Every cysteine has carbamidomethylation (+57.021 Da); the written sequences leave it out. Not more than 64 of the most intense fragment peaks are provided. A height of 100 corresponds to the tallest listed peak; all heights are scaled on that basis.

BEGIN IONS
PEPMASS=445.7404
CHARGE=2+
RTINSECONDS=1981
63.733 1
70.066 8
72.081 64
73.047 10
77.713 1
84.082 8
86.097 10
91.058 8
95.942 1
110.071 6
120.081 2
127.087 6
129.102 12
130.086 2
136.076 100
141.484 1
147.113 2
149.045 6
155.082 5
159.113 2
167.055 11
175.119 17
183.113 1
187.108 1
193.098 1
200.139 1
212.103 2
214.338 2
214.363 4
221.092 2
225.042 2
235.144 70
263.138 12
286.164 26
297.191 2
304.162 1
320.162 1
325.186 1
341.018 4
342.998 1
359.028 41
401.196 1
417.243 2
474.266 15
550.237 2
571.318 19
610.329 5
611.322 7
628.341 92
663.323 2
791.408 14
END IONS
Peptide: VYGPGLER (very high, 99%)
PTMs: none; Formula: C40H63N11O12; Monoisotopic mass: 889.4658 Da; Cleavages seen: 7 of 7; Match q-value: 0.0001; From protein: Uncharacterized protein (DPMN_118122, A0A9D4JN80); Location: 2490-2497
Marked peaks: {"immonium P": 70.066, "immonium V": 72.081, "immonium L/I": 86.097, "internal GP-28": 127.087, "immonium Y": 136.076, "internal GP": 155.082, "y1": 175.119, "internal YG-28": 193.098, "internal GPG": 212.103, "internal YG": 221.092, "a2": 235.144, "b2": 263.138, "y5^2": 286.164, "y2": 304.162, "b3": 320.162, "internal GPGL": 325.186, "y3": 417.243, "y4": 474.266, "y5": 571.318, "y6-18": 610.329, "y6-17": 611.322, "y6": 628.341, "y7": 791.408}

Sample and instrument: Biological source: Dreissena polymorpha. The peptides result from digestion with trypsin. Mass spectrometer used: Q Exactive HF.